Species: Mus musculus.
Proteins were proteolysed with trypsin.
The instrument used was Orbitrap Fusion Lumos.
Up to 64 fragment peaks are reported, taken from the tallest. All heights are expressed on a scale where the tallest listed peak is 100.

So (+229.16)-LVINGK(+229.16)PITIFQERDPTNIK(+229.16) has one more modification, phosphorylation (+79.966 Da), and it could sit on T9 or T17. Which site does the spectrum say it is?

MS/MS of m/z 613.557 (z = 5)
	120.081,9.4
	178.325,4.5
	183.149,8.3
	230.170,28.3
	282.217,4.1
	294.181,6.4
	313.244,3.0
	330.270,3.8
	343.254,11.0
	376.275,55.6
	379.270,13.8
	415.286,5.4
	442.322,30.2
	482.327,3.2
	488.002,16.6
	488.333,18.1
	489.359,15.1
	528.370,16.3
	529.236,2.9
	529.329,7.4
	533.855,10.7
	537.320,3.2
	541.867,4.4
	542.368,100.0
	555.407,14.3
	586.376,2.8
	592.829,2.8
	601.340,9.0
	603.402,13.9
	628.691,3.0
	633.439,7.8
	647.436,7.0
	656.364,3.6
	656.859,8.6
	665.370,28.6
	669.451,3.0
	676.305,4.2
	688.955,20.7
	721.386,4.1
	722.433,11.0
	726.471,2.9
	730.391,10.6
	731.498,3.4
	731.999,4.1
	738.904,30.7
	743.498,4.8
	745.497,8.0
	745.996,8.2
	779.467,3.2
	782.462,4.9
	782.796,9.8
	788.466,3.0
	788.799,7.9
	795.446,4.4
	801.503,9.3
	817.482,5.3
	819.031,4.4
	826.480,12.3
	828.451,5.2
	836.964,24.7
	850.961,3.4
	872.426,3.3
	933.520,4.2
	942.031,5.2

The ion evidence from y9^2 at 665.370, y10^2 at 738.904 and y5 at 801.503 matches a modified T9 and not a modification on T17. site: T9 | peptide: (+229.16)-LVINGK(+229.16)PIT(+79.97)IFQERDPTNIK(+229.16).

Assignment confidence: 99%
Identified fragments: 376.275 y1, 489.359 y2, 603.402 y3, 801.503 y5, 601.340 y8^2, 665.370 y9^2, 738.904 y10^2, 795.446 y11^2, 343.254 b1, 442.322 b2, 555.407 b3, 669.451 b4, 726.471 b5, 542.368 b6^2, 647.436 b8^2, 586.376 y3-NH3, 592.829 y8-NH3^2, 656.364 y9-H2O^2, 656.859 y9-NH3^2, 730.391 y10-NH3^2, 836.964 y12-H3PO4^2, 942.031 y14-H3PO4^2, 533.855 b6-NH3^2, 688.955 b9-H3PO4^2, 745.497 b10-H3PO4^2, 819.031 b11-H3PO4^2, 415.286 internal GK(+229.16), 529.236 internal QERD, 529.329 internal NGK(+229.16), 120.081 immonium F, 230.170 tag ion, 745.996 b10-H3PO4^2 isotope